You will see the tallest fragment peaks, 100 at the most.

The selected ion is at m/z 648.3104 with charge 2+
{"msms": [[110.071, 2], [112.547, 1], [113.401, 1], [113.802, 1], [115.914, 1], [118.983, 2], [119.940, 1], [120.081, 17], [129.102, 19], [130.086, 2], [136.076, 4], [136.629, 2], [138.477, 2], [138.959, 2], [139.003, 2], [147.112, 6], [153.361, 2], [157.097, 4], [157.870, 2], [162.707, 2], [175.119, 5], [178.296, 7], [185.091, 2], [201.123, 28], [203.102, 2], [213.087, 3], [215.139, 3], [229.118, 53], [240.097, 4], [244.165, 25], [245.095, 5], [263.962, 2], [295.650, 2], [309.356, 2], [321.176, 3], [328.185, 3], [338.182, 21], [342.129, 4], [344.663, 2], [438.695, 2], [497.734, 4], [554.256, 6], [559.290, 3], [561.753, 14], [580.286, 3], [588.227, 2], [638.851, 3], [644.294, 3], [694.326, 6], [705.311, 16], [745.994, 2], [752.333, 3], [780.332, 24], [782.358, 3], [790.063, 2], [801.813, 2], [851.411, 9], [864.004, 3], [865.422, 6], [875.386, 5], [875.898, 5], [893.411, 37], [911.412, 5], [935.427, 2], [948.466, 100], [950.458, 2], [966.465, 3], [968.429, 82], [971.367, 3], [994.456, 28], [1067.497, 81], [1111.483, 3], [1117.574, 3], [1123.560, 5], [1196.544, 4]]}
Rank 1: VEVGT[Formyl]EVTDYR
Certainty: 90%
Modified residues: formylation on T5; Calculated monoisotopic mass: 1294.6041 Da; Precursor error: +1.6 ppm; Share of listed intensity explained: 43%; Organism: Homo sapiens; Residues the ladder does not order: T5-V7, T8-D9
Peak labels: y1 = 175.119, y2 = 338.182, y4 = 554.256, y7 = 911.412, y8 = 968.429, y9 = 1067.497, y10 = 1196.544, b2 = 229.118, b3 = 328.185, a2 = 201.123, int(VG-CO) = 129.102, int(VG) = 157.097, immonium Y = 136.076

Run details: The sample was taken from Homo sapiens. Affinity purification-mass spectrometry of Twin-Strep-tagged PD-1 expressed in Jurkat T cells to define the PD-1 interactome after contact with Raji B cells, with or without PD-L1 and the superantigen SEE. Cells were lysed before or 2 and 5 min after contact, with untagged PD-1 Jurkat cells as specificity controls, in three biological replicates. The runs here are peak lists from data-dependent runs used for spectral library building. Sample conditions: strain: Jurkat T cells with Raji B cells; material: cell lysate; extract: Strep-Tactin affinity purification of PD-1 complexes. The proteins were cleaved with trypsin. Instrument = Orbitrap Fusion Lumos. Fragment m/z values are singly charged equivalents where a charge could be assigned, and as recorded otherwise.